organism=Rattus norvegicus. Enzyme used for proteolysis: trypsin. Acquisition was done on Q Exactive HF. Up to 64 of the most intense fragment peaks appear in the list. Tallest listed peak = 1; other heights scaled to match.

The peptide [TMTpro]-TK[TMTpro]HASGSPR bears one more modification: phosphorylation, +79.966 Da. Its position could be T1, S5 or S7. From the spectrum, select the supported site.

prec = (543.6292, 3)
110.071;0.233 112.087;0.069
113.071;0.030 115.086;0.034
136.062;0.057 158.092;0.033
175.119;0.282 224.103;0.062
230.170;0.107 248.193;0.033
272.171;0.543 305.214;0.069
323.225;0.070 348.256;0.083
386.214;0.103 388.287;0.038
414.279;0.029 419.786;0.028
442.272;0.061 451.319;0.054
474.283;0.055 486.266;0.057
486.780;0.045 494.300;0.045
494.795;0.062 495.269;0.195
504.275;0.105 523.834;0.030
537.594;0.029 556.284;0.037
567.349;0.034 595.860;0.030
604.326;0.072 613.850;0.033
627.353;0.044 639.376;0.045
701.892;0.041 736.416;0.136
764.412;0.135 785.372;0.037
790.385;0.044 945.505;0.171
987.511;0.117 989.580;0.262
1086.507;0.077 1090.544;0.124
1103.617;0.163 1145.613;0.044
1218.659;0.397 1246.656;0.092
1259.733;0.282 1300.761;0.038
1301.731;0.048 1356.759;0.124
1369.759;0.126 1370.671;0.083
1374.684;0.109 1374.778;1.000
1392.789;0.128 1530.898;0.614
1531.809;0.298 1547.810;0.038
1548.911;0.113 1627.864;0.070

With the modification on S7 there is a fit to b_5^2 at 567.349 and b_6^2 at 595.860; with it on S5 there is not. Putting the modification on S7 matches b_4^2 at 523.834, b_5^2 at 567.349 and b_6^2 at 595.860; putting it on T1 does not. It sits on S7: [TMTpro]-TK[TMTpro]HASGS[Phospho]PR.

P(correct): 0.99
Fragment matches: y_1 at 175.12, y_2 at 272.17, b_2^2 at 419.79, b_4^2 at 523.83, b_5^2 at 567.35, b_6^2 at 595.86, y_1-NH3 at 158.09, y_6-H3PO4 at 556.28, b_7-H3PO4 at 1259.73, imm(H) at 110.07, imm(R-NH3) at 112.09, tag ion at 305.21